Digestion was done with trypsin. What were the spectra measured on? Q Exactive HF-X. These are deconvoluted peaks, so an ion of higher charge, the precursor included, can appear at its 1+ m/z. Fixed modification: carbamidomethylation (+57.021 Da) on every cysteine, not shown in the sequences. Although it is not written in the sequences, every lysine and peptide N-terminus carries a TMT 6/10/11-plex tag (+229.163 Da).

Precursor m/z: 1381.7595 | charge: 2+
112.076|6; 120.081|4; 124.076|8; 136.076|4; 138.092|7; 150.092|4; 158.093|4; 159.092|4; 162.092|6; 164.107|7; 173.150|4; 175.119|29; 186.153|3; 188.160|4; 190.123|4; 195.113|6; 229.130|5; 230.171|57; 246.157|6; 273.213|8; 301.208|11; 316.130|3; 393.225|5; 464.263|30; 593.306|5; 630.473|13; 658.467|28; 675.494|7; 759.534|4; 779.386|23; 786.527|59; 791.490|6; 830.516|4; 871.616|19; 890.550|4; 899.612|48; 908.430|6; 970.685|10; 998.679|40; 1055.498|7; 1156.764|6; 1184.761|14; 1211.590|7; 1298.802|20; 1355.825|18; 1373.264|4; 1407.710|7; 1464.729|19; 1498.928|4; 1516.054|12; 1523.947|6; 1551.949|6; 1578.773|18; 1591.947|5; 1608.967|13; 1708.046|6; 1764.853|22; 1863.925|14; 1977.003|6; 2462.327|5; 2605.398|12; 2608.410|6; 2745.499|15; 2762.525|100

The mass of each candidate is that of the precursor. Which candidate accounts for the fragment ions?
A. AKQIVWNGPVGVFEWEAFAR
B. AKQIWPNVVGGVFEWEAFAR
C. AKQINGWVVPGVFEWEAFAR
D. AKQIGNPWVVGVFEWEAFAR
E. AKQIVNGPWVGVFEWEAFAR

Answer: A
A count of matched b and y ions gives 27 for A, 19 for B, 21 for C, 19 for D and 21 for E.

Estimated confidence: 99%
Fragment assignments: F immonium = 120.081, y1-17 = 158.093, W immonium = 159.092, y1 = 175.119, y2-17 = 229.130, intact tag = 230.171, y2 = 246.157, a1 = 273.213, b1 = 301.208, EW internal = 316.130, y3 = 393.225, y4 = 464.263, y5 = 593.306, a2 = 630.473, b2 = 658.467, y6 = 779.386, b3 = 786.527, a4 = 871.616, b4 = 899.612, y7 = 908.430, a5 = 970.685, b5 = 998.679, y8 = 1055.498, a6 = 1156.764, b6 = 1184.761, y10 = 1211.590, b7 = 1298.802, b8 = 1355.825, precursor-17^2 = 1373.264, y12 = 1407.710, y13 = 1464.729, a10 = 1523.947, b10 = 1551.949, y14 = 1578.773, b11-17 = 1591.947, b11 = 1608.967, b12 = 1708.046, y15 = 1764.853, y16 = 1863.925, y17 = 1977.003, y19 = 2462.327, precursor = 2762.525